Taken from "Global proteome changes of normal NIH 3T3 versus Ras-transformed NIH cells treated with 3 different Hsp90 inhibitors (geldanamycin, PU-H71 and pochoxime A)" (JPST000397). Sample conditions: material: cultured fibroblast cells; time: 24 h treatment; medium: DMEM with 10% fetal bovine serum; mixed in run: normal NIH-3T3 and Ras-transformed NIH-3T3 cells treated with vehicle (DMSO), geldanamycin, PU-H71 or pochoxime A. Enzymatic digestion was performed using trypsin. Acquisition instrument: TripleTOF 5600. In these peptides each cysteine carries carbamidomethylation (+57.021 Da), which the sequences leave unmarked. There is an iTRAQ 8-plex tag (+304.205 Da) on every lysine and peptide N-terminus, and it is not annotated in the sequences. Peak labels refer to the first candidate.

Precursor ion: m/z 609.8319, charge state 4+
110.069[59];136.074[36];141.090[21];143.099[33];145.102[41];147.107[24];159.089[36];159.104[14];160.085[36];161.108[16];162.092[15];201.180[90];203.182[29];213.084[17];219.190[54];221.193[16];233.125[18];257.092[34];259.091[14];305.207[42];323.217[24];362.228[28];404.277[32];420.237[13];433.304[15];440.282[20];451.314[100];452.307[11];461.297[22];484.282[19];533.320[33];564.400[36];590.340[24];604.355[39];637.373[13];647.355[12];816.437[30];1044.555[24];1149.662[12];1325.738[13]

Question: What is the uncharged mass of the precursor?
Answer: Using (m/z − 1.00728) × 4, the mass is 2435.298 Da.

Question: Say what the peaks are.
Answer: 451.31 [y1]; 110.07 [imm. H]; 604.36 [b3]; 564.40 [y2]; 159.09 [imm. W]; 533.32 [b2]; 404.28 [b1]; 816.44 [b5]; 1044.56 [b7]; 433.30 [y1-H2O]; 647.36 [y8²⁺]

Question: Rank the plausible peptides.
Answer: VEAPDVEVHGPDWHLK (0.99)